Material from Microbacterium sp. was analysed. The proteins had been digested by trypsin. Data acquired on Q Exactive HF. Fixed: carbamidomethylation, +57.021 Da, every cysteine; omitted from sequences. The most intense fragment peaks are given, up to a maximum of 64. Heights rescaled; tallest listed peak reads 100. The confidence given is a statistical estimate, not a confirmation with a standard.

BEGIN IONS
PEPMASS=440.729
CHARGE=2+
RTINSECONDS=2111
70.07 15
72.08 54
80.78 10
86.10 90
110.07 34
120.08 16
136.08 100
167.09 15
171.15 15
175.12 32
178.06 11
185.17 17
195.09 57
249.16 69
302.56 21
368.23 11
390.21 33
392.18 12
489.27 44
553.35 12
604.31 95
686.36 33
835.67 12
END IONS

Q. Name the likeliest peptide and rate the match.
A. LYDVTGGR - 98%

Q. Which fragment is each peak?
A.
ion	m/z
V immonium	72.08
L/I immonium	86.10
Y immonium	136.08
y1	175.12
a2	249.16
y4	390.21
b3	392.18
y5	489.27
y6	604.31

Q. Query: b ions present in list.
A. b3.

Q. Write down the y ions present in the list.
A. y1, y4, y5 and y6.

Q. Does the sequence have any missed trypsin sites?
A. No site was missed.